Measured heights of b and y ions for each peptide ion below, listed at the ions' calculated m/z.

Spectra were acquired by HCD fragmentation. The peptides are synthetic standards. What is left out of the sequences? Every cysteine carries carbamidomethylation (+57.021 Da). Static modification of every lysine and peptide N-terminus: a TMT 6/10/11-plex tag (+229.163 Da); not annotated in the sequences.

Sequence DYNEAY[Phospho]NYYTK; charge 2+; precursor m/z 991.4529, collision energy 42
[345.197:100] b1
[376.276:45] y1
[477.323:39] y2
[508.260:28] b2
[622.303:33] b3
[640.387:21] y3
[751.346:43] b4
[803.450:11] y4
[822.383:31] b5
[917.493:7] y5
[1065.413:6] b6
[1160.523:2] y6
[1179.456:8] b7
[1342.519:3] b8

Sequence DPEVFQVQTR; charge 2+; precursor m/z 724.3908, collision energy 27
[175.119:11] y1
[276.167:2] y2
[345.197:100] b1
[404.225:2] y3
[503.294:1] y4
[552.296:2] y9²⁺
[571.292:9] b3
[631.352:2] y5
[670.361:10] b4
[778.421:6] y6
[817.429:5] b5
[877.489:5] y7
[945.488:7] b6
[1044.556:5] b7
[1103.584:44] y9
[1172.615:2] b8
[1273.663:1] b9

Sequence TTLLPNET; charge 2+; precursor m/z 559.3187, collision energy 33
[120.066:3] y1
[249.108:2] y2
[331.218:4] b1
[363.151:3] y3
[432.266:9] b2
[460.204:17] y4
[545.350:58] b3
[658.434:100] b4
[869.529:9] b6
[998.572:1] b7

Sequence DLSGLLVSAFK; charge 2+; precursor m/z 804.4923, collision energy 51
[345.197:100] b1
[376.276:14] y1
[458.281:21] b2
[523.344:6] y2
[545.313:25] b3
[594.381:2] y3
[602.335:49] b4
[681.413:3] y4
[715.419:21] b5
[828.503:6] b6

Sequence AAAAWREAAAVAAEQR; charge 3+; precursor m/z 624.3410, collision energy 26
[175.119:14] y1
[301.207:5] b1
[303.178:73] y2
[428.753:14] b6²⁺
[443.282:3] b3
[493.274:5] b7²⁺
[503.257:5] y4
[514.319:8] b4
[528.793:3] b8²⁺
[564.312:5] b9²⁺
[574.294:11] y5
[599.830:8] b10²⁺
[649.364:22] b11²⁺
[673.363:8] y6
[684.883:22] b12²⁺
[700.398:3] b5
[720.401:24] b13²⁺
[744.400:8] y7
[784.923:100] b14²⁺
[815.437:5] y8
[848.952:11] b15²⁺
[886.474:8] y9
[1015.517:5] y10

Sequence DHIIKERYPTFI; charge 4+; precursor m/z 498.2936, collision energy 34
[132.102:39] y1
[241.632:11] b2²⁺
[279.170:16] y2
[298.174:5] b3²⁺
[345.197:25] b1
[354.716:2] b4²⁺
[355.899:2] b5³⁺
[450.947:20] b7³⁺
[482.256:42] b2
[505.301:12] b8³⁺
[533.345:2] b5²⁺
[537.652:8] b9³⁺
[571.335:100] b10³⁺
[595.340:6] b3
[597.866:5] b6²⁺
[620.357:25] b11³⁺
[641.871:13] y8²⁺
[675.917:4] b7²⁺
[698.414:17] y9²⁺
[754.956:4] y10²⁺
[757.448:1] b8²⁺
[856.498:5] b10²⁺

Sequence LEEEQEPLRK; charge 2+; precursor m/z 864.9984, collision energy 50
[343.254:84] b1
[376.276:99] y1
[472.297:100] b2
[532.377:9] y2
[601.339:68] b3
[730.382:66] b4
[742.514:42] y4
[858.441:39] b5
[871.556:5] y5
[987.483:21] b6
[1128.657:4] y7

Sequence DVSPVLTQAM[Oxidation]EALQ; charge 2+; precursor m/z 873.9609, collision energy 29
[147.076:30] y1
[260.160:36] y2
[345.197:7] b1
[444.266:11] b2
[531.298:31] b3
[727.419:49] b5
[840.503:100] b6
[941.551:41] b7
[1069.609:44] b8
[1140.646:55] b9
[1287.682:9] b10
[1416.724:7] b11
[1487.761:20] b12